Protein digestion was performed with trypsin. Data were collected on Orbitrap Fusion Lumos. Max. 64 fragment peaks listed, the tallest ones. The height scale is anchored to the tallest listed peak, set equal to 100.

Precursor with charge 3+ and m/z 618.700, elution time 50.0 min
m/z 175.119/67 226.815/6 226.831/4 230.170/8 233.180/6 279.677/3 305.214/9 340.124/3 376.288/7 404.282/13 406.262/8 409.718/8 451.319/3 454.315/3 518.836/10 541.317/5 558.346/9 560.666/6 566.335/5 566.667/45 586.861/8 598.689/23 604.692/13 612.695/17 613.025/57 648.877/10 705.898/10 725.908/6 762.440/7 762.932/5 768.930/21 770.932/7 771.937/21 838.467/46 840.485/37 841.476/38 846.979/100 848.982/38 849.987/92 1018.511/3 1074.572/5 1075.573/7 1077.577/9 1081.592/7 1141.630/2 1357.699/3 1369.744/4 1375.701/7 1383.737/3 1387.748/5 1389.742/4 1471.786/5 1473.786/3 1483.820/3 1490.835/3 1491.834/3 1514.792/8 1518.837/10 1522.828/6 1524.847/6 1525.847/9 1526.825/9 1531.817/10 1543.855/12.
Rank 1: [TMTpro]-VK[TMTpro]AEMENLRR
Confidence: firm, 99%
Modifications: a TMTpro tag on the N-terminus and a TMTpro tag on K2
Molecular formula: C67[13C]14H142N20[15N]4O22S
Explained intensity: 30%
Bonds covered: 8 of 9
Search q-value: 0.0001
Ion assignments: 175.119 = y1; 613.025 = prec-NH3^3+; 840.485 = b9^2+; 612.695 = prec-H2O^3+; 404.282 = b1; 518.836 = b4^2+; 648.877 = b6^2+; 705.898 = b7^2+; 558.346 = y4; 305.214 = cleaved tag; 409.718 = y6^2+; 762.440 = b8^2+; 376.288 = a1; 725.908 = y9^2+; 541.317 = y4-NH3; 1018.511 = y8; 279.677 = y4^2+; 454.315 = b3^2+